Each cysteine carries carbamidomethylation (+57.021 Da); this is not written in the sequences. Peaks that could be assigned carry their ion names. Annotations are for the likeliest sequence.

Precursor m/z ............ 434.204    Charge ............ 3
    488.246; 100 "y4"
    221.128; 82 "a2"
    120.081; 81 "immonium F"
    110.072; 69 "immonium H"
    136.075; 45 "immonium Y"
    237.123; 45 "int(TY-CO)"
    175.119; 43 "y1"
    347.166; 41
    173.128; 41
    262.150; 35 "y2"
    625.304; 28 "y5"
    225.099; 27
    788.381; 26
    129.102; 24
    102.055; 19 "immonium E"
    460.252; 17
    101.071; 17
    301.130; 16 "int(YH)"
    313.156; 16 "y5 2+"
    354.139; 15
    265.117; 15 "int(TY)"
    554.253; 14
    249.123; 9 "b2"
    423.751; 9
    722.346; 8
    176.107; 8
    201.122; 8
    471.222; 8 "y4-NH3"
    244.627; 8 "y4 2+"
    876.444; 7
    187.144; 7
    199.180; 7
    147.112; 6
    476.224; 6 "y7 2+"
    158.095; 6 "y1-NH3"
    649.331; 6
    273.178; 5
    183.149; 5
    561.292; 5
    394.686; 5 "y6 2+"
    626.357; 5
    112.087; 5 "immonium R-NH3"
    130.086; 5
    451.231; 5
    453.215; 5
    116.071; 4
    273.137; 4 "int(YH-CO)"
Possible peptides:
* TFTYYHPESR, 0.99
Modified residues: none
Elemental formula: C60H81N15O18
Calculated monoisotopic mass: 1299.5884 Da
Share of listed intensity explained: 66%
Cleavages seen: 7 of 9
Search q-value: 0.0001
Measured neutral mass: 1299.590 Da
Stretches of unproven order: T1-F2, P7-E8

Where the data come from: The sample was digested using trypsin. The spectra were recorded on Q Exactive.